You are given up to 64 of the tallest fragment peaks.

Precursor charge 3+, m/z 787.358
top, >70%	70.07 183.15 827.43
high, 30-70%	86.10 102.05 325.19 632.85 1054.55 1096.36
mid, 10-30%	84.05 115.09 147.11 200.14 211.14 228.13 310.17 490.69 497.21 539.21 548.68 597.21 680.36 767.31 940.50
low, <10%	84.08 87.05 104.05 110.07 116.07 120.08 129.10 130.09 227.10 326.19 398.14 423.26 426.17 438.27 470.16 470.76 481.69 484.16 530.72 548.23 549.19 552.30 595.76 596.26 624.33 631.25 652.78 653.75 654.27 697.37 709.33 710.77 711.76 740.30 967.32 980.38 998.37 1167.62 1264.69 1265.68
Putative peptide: MEHVS(+79.97)SSEEPINIFQEIYK - 0.45 / MEHVSS(+79.97)SEEPINIFQEIYK - 0.35 / MEHVSSS(+79.97)EEPINIFQEIYK - 0.20
Ions assigned, taking the likeliest candidate: 70.07 imm(P), 84.05 imm(E-H2O), 84.08 imm(K-NH3), 86.10 imm(L/I), 87.05 imm(N), 102.05 imm(E), 104.05 imm(M), 110.07 imm(H), 120.08 imm(F), 129.10 y1-H2O, 130.09 y1-NH3, 147.11 y1, 183.15 int(PI-CO), 200.14 int(IN-CO), 211.14 int(PI), 227.10 int(EP), 228.13 int(IN), 310.17 y2, 325.19 int(PIN), 398.14 b3, 423.26 y3, 438.27 int(PINI), 470.76 y7²⁺, 484.16 b8²⁺, 497.21 b4, 548.23 b10-H3PO4²⁺, 548.68 b9²⁺, 552.30 y4, 597.21 b10²⁺, 624.33 y10-NH3²⁺, 632.85 y10²⁺, 653.75 b11²⁺, 680.36 y5, 697.37 y11²⁺, 710.77 b12²⁺, 740.30 b7-H3PO4, 767.31 b13²⁺, 827.43 y6, 940.50 y7, 967.32 b8, 998.37 b9-H3PO4, 1054.55 y8, 1096.36 b9, 1167.62 y9, 1264.69 y10

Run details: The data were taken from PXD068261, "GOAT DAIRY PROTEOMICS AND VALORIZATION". Organism: Capra hircus. Whey proteomes of goat colostrum, transitional milk and mature milk were compared to assess whether transitional milk could substitute for colostrum in feeding newborn kids. Five pooled samples per lactation stage were analysed by shotgun proteomics. Sample details: strain: Murciano-Granadina; material: mature milk whey; time: full lactation; method: reversed-phase LC-MS/MS, positive mode, Q-TOF. Digestion enzyme: trypsin.